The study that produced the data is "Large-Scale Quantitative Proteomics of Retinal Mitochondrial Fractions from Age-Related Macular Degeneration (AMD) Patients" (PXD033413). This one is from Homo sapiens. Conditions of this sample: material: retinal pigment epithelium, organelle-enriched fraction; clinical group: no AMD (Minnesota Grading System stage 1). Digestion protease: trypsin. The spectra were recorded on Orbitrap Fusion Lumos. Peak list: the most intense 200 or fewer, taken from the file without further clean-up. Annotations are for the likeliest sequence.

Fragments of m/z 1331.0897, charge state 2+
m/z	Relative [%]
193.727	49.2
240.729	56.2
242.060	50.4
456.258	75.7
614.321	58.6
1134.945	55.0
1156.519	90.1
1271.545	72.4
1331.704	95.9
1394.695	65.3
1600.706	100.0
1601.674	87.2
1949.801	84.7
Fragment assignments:
- 1600.706: y14
- 1156.519: y10
- 456.258: y4
- 1271.545: y11
- 614.321: y6
Putative IDs:
* FTSVMFGYQTIDDYYTDASPSPR, probability 60%
Precursor neutral mass: 2660.165 Da